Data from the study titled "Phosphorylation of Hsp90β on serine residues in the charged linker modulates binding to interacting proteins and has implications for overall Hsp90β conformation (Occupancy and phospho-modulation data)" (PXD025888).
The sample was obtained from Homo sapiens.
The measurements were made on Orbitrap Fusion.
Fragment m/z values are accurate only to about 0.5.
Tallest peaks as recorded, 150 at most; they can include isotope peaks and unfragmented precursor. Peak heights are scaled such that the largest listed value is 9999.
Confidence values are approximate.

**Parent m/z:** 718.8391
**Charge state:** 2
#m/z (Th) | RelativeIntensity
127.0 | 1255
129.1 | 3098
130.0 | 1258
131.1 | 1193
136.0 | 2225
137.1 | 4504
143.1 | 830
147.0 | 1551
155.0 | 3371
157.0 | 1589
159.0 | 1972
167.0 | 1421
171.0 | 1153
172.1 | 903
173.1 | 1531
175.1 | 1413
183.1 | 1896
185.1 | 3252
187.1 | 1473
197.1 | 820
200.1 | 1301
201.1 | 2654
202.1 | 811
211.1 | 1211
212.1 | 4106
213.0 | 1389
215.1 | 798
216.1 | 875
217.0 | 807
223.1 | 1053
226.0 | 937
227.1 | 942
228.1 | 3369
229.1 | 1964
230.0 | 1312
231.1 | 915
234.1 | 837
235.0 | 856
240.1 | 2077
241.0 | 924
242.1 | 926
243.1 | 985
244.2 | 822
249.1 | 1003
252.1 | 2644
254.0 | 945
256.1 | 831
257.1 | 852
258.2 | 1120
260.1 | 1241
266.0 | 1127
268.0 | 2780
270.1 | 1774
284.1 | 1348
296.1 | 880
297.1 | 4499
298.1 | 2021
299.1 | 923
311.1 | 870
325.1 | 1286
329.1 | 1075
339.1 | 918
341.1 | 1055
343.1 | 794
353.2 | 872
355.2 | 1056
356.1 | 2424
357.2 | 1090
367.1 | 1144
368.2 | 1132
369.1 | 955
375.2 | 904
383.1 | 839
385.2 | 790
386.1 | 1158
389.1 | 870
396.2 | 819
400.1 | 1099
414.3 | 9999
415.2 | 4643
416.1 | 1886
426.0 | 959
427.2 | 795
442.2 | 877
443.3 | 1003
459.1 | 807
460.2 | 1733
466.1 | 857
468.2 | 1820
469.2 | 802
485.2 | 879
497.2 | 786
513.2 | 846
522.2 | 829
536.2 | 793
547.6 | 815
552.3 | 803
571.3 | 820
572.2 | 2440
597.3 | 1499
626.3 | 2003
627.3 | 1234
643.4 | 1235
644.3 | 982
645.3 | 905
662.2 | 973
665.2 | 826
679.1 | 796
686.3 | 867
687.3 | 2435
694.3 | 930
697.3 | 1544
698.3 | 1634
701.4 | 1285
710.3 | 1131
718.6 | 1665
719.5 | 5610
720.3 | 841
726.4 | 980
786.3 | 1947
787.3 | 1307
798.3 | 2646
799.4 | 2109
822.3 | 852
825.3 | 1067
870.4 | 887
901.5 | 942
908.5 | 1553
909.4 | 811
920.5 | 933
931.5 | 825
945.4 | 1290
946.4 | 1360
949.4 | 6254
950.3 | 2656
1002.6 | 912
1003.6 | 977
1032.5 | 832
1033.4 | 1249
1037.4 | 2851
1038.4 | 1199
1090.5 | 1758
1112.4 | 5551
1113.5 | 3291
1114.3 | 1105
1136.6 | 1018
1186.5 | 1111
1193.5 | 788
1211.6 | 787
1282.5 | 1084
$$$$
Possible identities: {"GPGLYYVDSEGNR[Label:13C(6)15N(4)]": "high, 99%"}
Mods: a heavy SILAC label on R13 | Monoisotopic mass: 1435.6607 Da | Cleavages seen: 11 of 12 | From protein: Proteasome subunit beta type-5 (PSMB5, P28074) | Residues: 167-179 | Precursor neutral mass: 1435.664 Da
Identified fragments: y1 +R[Label:13C(6)15N(4)] = 185.1, y2 +N = 299.1, y3 +G = 356.1, y4 +E = 485.2, y5 +S = 572.2, y6 +D = 687.3, y7 +V = 786.3, y8 +Y = 949.4, y9 +Y = 1112.4, y11 +GL = 1282.5, b2 +GP = 155.0, b3 +G = 212.1, b4 +L = 325.1, y3-NH3 = 339.1, b2-H2O = 137.1, a2 = 127.0, a4 = 297.1, a5 = 460.2, imm Y = 136.0, y8 isotope = 950.3, y9 isotope = 1113.5